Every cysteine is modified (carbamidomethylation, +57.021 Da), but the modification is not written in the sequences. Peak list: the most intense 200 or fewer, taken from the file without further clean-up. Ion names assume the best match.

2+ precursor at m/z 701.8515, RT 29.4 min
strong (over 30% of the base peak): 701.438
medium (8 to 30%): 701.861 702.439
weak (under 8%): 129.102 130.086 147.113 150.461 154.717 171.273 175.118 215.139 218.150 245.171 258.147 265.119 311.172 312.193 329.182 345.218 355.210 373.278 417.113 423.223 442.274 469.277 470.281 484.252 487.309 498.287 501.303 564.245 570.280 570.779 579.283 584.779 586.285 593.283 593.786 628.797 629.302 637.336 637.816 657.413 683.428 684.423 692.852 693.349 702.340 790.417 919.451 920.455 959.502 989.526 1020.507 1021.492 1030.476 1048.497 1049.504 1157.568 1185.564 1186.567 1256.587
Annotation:
147.113,y1
218.150,y2
355.210,y3
484.252,y4
498.287,y8^2
637.336,y10^2
564.245,b4
790.417,b6
919.451,b7
1048.497,b8
1185.564,b9
593.283,b9^2
1256.587,b10
628.797,b10^2
129.102,y1-H2O
130.086,y1-NH3
1030.476,b8-H2O
584.779,b9-NH3^2
265.119,a2
1020.507,a8
1157.568,a9
692.852,p-H2O^2
693.349,p-NH3^2
593.786,b9^2 M+1
629.302,b10^2 M+1
920.455,b7 M+1
1049.504,b8 M+1
1186.567,b9 M+1
Interpretation: EYDRLLEEHAK (0.99)
Molecular formula: C61H95N17O21
Theoretical neutral mass: 1401.6888 Da
Explained intensity: 18%
Backbone bonds with an ion: 8 of 10
Source protein: B-cell receptor-associated protein 31 (BCAP31, P51572)
Organism: Homo sapiens
Order taken from the database: Y2-D3

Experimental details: The material is from Homo sapiens. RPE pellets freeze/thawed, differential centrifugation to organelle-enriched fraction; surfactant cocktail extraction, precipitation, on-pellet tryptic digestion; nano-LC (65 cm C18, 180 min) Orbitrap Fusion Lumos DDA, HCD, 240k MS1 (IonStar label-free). Sample conditions: material: retinal pigment epithelium, organelle-enriched fraction; clinical group: no AMD (Minnesota Grading System stage 1). For digestion, trypsin was used. Source instrument: Orbitrap Fusion Lumos.